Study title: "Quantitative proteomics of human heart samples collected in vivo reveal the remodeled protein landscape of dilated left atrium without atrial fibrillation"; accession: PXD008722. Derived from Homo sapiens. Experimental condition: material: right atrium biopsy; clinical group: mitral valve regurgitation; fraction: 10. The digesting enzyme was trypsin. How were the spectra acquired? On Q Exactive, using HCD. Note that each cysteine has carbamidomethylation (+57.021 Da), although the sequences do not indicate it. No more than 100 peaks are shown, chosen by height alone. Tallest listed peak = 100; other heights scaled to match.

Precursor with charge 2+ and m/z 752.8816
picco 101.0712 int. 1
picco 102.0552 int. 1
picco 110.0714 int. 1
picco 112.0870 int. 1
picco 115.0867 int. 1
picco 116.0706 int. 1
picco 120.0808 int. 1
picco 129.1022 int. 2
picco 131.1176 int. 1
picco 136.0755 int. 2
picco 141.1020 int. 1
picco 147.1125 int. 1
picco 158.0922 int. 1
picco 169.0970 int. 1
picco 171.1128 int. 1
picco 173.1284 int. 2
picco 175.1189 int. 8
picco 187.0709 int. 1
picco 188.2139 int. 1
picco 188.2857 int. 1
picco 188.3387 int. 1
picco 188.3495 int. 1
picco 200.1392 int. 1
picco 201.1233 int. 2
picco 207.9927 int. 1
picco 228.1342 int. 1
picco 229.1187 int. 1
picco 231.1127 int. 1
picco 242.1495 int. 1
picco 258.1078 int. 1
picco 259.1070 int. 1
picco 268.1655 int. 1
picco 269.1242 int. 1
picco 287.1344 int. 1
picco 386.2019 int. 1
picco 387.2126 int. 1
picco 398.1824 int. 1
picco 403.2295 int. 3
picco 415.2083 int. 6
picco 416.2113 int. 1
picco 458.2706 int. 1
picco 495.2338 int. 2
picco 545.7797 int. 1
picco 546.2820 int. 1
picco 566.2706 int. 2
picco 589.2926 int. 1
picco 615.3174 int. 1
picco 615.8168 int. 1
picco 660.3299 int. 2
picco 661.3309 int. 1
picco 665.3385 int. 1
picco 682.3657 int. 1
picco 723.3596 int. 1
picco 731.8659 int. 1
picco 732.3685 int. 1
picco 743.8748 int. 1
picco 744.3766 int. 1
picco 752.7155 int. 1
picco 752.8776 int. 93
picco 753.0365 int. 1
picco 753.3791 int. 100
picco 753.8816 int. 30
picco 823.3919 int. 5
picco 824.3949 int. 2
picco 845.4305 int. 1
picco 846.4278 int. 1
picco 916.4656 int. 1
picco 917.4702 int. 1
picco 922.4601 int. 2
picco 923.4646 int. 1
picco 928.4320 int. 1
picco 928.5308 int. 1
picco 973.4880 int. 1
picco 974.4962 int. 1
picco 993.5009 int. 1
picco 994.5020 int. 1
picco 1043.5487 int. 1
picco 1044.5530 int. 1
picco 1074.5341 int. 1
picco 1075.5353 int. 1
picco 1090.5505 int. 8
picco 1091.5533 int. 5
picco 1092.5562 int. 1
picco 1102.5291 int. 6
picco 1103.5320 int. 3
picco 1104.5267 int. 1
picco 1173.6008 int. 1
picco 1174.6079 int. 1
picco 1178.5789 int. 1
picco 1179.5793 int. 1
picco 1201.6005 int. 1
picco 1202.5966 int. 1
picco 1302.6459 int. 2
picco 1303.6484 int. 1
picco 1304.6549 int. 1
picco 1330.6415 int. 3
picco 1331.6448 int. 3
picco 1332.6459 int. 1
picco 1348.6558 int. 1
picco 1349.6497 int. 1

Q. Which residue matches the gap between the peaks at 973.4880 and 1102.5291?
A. Gap 129.0411: glutamate (E), residue mass 129.0426.

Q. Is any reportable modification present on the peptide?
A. Yes. What should be reported: cyclisation to pyroglutamate on the N-terminus.

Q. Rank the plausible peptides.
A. [Gln->pyro-Glu]-QFRPAVYAGEVER, probability 99%

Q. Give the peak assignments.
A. y1 = 175.1189; y3 = 403.2295; y5 = 589.2926; y6 = 660.3299; y7 = 823.3919; y8 = 922.4601; y9 = 993.5009; y10 = 1090.5505; y10++ = 545.7797; b2 = 259.1070; b3 = 415.2083; b6 = 682.3657; b7 = 845.4305; b8 = 916.4656; b9 = 973.4880; b10 = 1102.5291; b11 = 1201.6005; b12 = 1330.6415; y1-NH3 = 158.0922; y2-NH3 = 287.1344; y3-NH3 = 386.2019; y11-NH3++ = 615.3174; b3-NH3 = 398.1824; b4-NH3 = 495.2338; b5-NH3 = 566.2706; b6-NH3 = 665.3385; a2 = 231.1127; a3 = 387.2126; a10 = 1074.5341; a11 = 1173.6008; a12 = 1302.6459; p-H2O++ = 743.8748; p++ = 752.8776; internal PA-CO = 141.1020; internal PA = 169.0970; internal AV = 171.1128; internal GE = 187.0709; internal EV-CO = 201.1233; internal EV = 229.1187; internal AGE = 258.1078; internal PAV = 268.1655; imm Q = 101.0712; imm E = 102.0552; imm R-NH3 = 112.0870; imm F = 120.0808; imm Y = 136.0755; b3 M+1 = 416.2113; y10++ M+1 = 546.2820; y11-NH3++ M+1 = 615.8168; y6 M+1 = 661.3309; p-H2O++ M+1 = 744.3766; p++ M+1 = 753.3791; p++ M+2 = 753.8816; y7 M+1 = 824.3949; b7 M+1 = 846.4278; b8 M+1 = 917.4702; y8 M+1 = 923.4646; b9 M+1 = 974.4962; y9 M+1 = 994.5020; a10 M+1 = 1075.5353; y10 M+1 = 1091.5533; y10 M+2 = 1092.5562; b10 M+1 = 1103.5320; b10 M+2 = 1104.5267; a11 M+1 = 1174.6079; b11 M+1 = 1202.5966; a12 M+1 = 1303.6484; a12 M+2 = 1304.6549; b12 M+1 = 1331.6448; b12 M+2 = 1332.6459

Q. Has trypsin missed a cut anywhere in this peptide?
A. No missed cleavages.